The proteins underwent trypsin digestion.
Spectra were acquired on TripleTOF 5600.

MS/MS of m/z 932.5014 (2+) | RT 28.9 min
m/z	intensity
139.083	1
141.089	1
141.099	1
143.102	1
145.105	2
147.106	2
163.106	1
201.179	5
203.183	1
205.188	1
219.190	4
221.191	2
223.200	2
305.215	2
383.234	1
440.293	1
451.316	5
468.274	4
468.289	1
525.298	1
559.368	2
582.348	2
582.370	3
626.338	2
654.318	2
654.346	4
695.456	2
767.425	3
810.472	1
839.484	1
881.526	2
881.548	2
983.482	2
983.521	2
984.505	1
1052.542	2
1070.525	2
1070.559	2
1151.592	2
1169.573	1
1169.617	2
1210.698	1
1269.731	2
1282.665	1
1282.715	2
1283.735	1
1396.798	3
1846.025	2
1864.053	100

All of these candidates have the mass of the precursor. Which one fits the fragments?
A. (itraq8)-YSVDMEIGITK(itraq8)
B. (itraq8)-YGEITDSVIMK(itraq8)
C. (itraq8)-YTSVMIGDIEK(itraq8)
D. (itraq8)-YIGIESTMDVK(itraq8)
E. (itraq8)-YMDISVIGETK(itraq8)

Candidate B. In terms of matched b and y ions, the counts are 2 for A, 13 for B, 2 for C, 2 for D and 2 for E.

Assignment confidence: 99%
Interpreted peaks:
m/z 451.316: y1+
m/z 468.274: b1+
m/z 525.298: b2+
m/z 582.348: y2+
m/z 626.338: a3+
m/z 654.346: b3+
m/z 695.456: y3+
m/z 767.425: b4+
m/z 881.548: y5+
m/z 983.482: b6+
m/z 1070.525: b7+
m/z 1151.592: b8-H2O+
m/z 1169.617: b8+
m/z 1210.698: y8+
m/z 1282.665: b9+